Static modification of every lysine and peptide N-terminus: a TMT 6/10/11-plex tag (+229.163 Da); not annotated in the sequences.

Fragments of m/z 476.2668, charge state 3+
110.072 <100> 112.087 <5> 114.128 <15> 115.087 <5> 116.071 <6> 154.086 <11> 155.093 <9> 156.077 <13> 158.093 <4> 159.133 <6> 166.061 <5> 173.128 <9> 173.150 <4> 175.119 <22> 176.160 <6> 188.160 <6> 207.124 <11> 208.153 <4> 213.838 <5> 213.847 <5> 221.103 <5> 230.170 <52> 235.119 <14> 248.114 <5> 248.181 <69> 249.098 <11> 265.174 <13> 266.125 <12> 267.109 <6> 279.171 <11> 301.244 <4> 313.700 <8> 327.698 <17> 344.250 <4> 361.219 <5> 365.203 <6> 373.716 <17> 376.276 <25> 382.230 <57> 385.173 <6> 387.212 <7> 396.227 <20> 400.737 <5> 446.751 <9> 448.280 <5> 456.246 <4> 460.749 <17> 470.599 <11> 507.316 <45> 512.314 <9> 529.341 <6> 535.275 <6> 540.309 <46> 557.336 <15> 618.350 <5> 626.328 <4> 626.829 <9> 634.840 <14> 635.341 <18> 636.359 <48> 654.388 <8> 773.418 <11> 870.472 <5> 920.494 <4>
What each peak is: 376.276 = y1 +K, 507.316 = y2 +M, 636.359 = y3 +E, 773.418 = y4 +H, 387.212 = y4^2+, 870.472 = y5 +P, 557.336 = b3 +RGN, 279.171 = b3^2+, 654.388 = b4 +P, 327.698 = b4^2+, 396.227 = b5^2+ +H, 920.494 = b6 +E, 460.749 = b6^2+, 618.350 = y3-H2O, 540.309 = b3-NH3, 529.341 = a3, 470.599 = precursor-NH3^3+, 207.124 = internal PH-CO, 235.119 = internal PH, 249.098 = internal HE-H2O, 267.109 = internal HE, 110.072 = imm H, 112.087 = imm R-NH3, 230.170 = intact tag
ID: RGNPHEMK
Confidence in the match: 99%
Chemical formula: C55[13C]8H105N17[15N]2O16S; Calculated mass: 1425.7916 Da; Error: -9.2 ppm; Matched intensity: 54%; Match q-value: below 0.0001

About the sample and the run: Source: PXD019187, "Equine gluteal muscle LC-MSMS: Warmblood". The sample was sourced from Equus caballus. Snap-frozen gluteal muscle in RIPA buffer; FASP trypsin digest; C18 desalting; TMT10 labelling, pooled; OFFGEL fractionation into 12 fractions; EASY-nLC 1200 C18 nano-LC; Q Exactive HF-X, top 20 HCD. Sample conditions: strain: Warmblood; material: gluteus medius muscle; mixed groups: myofibrillar myopathy and control horses in one TMT10 set; extract: RIPA buffer protein extract, tryptic peptides. Protein cleavage by trypsin.